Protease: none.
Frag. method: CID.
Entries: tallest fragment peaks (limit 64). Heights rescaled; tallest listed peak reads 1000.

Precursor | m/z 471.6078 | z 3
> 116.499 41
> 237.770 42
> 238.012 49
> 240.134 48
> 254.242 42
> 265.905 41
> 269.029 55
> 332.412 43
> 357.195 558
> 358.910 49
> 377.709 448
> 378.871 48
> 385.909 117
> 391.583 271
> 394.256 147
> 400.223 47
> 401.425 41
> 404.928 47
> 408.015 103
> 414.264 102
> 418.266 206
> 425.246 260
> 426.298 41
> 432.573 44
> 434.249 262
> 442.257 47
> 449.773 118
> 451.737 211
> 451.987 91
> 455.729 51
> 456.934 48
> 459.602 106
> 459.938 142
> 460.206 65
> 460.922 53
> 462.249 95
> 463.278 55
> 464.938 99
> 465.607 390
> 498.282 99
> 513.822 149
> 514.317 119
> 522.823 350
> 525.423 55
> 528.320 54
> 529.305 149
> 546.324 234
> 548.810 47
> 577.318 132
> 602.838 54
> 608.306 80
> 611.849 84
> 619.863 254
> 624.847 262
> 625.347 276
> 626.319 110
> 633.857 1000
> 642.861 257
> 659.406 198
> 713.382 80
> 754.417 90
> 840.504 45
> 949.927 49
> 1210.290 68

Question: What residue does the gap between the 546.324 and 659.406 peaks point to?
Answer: Gap: 113.082 | Match: leucine or isoleucine (L/I) | Residue mass: 113.084

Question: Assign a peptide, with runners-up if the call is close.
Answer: [-17.0265]-QEKKEKIQTGLK, 99%

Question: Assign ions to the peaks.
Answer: {"b4-H2O^2": 240.134, "b6^2": 377.709, "y10^3": 391.583, "y7^2": 394.256, "int(IQTG)": 400.223, "y4": 418.266, "b7-H2O^2": 425.246, "b7^2": 434.249, "y8-H2O^2": 449.773, "parent-H2O^3": 465.607, "b8^2": 498.282, "y9-H2O^2": 513.822, "y9-NH3^2": 514.317, "y9^2": 522.823, "y5-H2O": 528.320, "y5-NH3": 529.305, "y5": 546.324, "b9^2": 548.810, "b10^2": 577.318, "b5-H2O": 608.306, "b11-H2O^2": 624.847, "b11-NH3^2": 625.347, "b5": 626.319, "b11^2": 633.857, "y6": 659.406, "b6": 754.417}